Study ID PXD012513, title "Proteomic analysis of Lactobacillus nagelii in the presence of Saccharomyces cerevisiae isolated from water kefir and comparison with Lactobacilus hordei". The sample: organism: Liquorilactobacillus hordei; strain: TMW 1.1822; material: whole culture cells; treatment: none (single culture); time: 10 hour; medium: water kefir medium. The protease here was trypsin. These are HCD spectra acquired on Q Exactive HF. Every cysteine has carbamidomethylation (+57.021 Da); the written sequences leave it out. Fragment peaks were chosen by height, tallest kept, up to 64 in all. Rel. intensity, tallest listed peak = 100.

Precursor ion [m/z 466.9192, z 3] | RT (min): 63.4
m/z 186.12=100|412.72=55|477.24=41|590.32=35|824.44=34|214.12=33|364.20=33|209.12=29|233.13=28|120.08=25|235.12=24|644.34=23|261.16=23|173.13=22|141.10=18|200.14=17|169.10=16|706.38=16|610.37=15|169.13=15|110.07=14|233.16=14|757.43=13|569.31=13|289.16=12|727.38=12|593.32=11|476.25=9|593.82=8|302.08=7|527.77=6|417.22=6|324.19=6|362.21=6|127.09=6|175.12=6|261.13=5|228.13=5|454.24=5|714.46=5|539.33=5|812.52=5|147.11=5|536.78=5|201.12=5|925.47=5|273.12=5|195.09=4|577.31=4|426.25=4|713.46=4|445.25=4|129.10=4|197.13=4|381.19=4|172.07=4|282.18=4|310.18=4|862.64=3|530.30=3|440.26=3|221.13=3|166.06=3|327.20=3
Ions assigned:
m/z 110.07: Imm-H
m/z 120.08: Imm-F
m/z 175.12: y1
m/z 186.12: a2
m/z 214.12: b2
m/z 233.16: internal IF-CO
m/z 235.12: internal PH
m/z 261.16: internal IF
m/z 310.18: b3-NH3
m/z 327.20: b3
m/z 362.21: internal IFT
m/z 364.20: y7++
m/z 412.72: y8++
m/z 454.24: y9-H2O++
m/z 477.24: y5
m/z 527.77: y10-H2O++
m/z 536.78: y10++
m/z 569.31: b11++
m/z 590.32: y6
m/z 593.32: y11++
m/z 727.38: y7
m/z 824.44: y8
Proposed peptide: NVIFTPHIGASSR, probability 99%
PTMs: none
Chemical formula: C62H99N19O18
Theoretical neutral mass: 1397.7415 Da
Precursor error: -4.1 ppm
Bond coverage: 8 of 12
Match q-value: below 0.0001
Organism: Liquorilactobacillus hordei
Observed mass: 1397.736 Da
Order not shown by the fragments: N1-V2, F4-T5, G9-S11